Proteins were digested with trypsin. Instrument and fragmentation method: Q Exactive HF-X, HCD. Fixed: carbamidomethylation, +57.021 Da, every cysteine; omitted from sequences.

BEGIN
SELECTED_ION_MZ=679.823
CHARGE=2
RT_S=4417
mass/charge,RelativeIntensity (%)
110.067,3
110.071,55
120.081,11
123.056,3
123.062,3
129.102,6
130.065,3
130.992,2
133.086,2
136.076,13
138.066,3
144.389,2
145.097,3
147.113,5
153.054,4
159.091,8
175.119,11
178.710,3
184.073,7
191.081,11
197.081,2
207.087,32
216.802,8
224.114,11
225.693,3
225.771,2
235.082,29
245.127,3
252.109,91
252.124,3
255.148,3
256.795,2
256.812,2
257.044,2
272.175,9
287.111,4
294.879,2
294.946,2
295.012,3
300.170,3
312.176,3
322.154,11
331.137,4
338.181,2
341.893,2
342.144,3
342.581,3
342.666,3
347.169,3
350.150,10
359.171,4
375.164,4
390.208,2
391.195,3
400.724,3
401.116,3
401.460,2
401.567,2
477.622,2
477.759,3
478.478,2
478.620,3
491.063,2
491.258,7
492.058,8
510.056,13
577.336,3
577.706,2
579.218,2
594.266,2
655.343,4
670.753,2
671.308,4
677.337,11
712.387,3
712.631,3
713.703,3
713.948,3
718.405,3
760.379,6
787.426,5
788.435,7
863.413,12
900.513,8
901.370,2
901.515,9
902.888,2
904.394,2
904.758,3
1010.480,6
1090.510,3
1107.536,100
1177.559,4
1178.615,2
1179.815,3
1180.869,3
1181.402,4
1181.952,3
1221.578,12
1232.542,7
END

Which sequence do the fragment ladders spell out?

Charge 2+ and m/z 679.823 put the neutral mass of the precursor at 1357.631 Da.

From a start of water plus a proton (19.018), the y ions read from the C-terminal end:
y1 175.119: +156.101 = R
y3 390.208: +215.089 = possibly N + T, or Q + S (order not shown)
y4 491.258: +101.050 = T
y5 677.337: +186.079 = W
y6 863.413: +186.076 = W
y7 1010.480: +147.067 = F
y8 1107.536: +97.056 = P
y9 1221.578: +114.042 = N
Delta mass, final y ion to intact peptide (MH+): 137.06 = H

From these steps alone: HNPFWWT<215.089>R.

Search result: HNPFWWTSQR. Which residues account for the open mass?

215.089 = SQ (calculated 215.091)
Whole peptide: calculated 1357.632 Da, measured 1357.631.

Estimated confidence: high
What each peak is:
immonium H: 110.071
immonium F: 120.081
immonium W: 159.091
y(1)+: 175.119
a(2)+: 224.114
b(2)-NH3+: 235.082
int PF: 245.127
b(2)+: 252.109
int NPF: 359.171
int WTS: 375.164
y(3)+: 390.208
y(4)+: 491.258
parent-NH3++: 671.308
y(5)+: 677.337
y(6)+: 863.413
y(7)+: 1010.480
y(8)-NH3+: 1090.510
y(8)+: 1107.536
y(9)+: 1221.578